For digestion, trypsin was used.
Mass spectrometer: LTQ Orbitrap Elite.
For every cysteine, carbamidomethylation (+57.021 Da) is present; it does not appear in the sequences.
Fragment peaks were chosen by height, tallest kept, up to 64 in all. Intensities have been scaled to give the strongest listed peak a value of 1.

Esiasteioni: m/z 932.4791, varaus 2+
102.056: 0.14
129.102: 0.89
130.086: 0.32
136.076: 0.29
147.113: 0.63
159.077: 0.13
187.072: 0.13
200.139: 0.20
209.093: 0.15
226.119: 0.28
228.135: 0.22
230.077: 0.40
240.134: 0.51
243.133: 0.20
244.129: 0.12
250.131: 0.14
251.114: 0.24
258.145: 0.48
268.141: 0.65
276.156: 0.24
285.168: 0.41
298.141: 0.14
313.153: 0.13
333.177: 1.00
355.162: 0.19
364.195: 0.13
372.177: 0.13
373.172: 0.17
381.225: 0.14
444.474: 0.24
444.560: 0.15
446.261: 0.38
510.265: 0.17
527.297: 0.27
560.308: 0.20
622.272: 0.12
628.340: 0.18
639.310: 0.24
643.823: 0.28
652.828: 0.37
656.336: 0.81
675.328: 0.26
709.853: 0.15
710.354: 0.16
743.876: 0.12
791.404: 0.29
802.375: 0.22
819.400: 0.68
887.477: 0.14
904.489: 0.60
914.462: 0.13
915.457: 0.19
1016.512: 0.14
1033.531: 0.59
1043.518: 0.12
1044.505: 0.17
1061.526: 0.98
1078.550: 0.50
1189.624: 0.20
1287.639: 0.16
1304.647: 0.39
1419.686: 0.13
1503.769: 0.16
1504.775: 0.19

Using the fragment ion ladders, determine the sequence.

With m/z 932.4791 and charge 2+, the precursor has a neutral mass of 1862.944 Da.

y series, C-terminal end first, starting from the mass of water plus a proton (19.018):
y1 147.113: +128.095 = K
y2 276.156: +129.043 = E
y3 333.177: +57.021 = G
y4 446.261: +113.084 = L/I
y5 560.308: +114.047 = N
y6 675.328: +115.020 = D
Step from the last y ion to MH+: 1188.62 = a gap, not read here

The b-ion series, read from the N-terminus, with a start of 1.007 (one proton):
b2 285.168: +284.161 = a gap, perhaps Q + R
b4 527.297: +242.129 = a gap, perhaps E + L/I, or K + N
b5 656.336: +129.039 = E
b6 819.400: +163.064 = Y
b8 1061.526: +242.126 = a gap, perhaps E + L/I, or K + N
b9 1189.624: +128.098 = K
b10 1304.647: +115.023 = D

Sequence with mass gaps: [gap 284.161][gap 242.129]EY[gap 242.126]KDNLGEK. Mass does not tell L from I, so L stands for either.

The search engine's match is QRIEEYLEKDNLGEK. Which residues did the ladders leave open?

- QR: calculated 284.160, observed 284.161
- IE: calculated 242.127, observed 242.129
- LE: calculated 242.127, observed 242.126
Whole peptide: calculated 1862.937 Da, measured 1862.944.

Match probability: 0.99
Explained peaks: 147.113 is y1+; 276.156 is y2+; 333.177 is y3+; 446.261 is y4+; 560.308 is y5+; 675.328 is y6+; 285.168 is b2+; 527.297 is b4+; 656.336 is b5+; 819.400 is b6+; 1061.526 is b8+; 1189.624 is b9+; 1304.647 is b10+; 652.828 is b10++; 709.853 is b11++; 129.102 is y1-H2O+; 130.086 is y1-NH3+; 258.145 is y2-H2O+; 268.141 is b2-NH3+; 381.225 is b3-NH3+; 510.265 is b4-NH3+; 639.310 is b5-NH3+; 802.375 is b6-NH3+; 915.457 is b7-NH3+; 1043.518 is b8-H2O+; 1044.505 is b8-NH3+; 643.823 is b10-H2O++; 628.340 is a5+; 791.404 is a6+; 1033.531 is a8+; 159.077 is int GE-CO; 187.072 is int GE; 200.139 is int NL-CO; 228.135 is int NL; 230.077 is int DN; 243.133 is int IE; 244.129 is int KD; 355.162 is int EKD-H2O; 372.177 is int IEE; 373.172 is int EKD; 102.056 is immonium E; 136.076 is immonium Y; 710.354 is b11++ 13C